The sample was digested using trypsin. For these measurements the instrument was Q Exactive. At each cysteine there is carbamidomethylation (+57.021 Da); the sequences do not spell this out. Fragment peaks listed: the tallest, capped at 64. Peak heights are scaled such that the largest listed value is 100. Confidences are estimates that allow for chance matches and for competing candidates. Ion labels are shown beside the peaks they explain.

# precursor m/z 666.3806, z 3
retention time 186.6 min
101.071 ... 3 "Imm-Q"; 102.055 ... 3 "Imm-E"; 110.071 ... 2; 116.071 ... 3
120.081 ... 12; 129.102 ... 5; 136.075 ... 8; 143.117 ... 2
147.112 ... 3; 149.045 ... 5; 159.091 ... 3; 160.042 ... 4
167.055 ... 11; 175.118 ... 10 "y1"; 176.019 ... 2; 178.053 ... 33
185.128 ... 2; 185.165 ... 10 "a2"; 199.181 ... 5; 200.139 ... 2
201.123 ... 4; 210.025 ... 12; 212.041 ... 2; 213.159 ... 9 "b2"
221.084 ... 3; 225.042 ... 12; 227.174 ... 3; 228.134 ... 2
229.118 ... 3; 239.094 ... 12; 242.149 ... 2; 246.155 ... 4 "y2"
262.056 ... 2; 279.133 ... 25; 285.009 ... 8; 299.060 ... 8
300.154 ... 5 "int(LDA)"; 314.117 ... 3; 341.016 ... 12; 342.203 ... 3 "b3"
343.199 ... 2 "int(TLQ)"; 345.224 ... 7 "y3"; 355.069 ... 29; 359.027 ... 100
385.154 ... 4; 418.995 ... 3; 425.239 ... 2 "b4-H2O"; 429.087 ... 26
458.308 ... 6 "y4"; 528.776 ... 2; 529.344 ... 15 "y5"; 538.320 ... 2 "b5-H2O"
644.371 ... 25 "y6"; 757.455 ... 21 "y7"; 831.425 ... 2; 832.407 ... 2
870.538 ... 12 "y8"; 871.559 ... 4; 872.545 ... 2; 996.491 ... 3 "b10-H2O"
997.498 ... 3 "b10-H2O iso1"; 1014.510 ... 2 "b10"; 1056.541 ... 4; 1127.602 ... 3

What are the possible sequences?
LVETLQADSGLLLDALVAR, probability 0.99

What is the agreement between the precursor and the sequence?
The calculated m/z comes out at 666.3808, for an error of -0.2 ppm.

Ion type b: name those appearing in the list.
b2, b3 and b10.

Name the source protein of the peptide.
Nucleolar protein 3 (Nol3, Q9D1X0, Mus musculus), residues 19 to 37.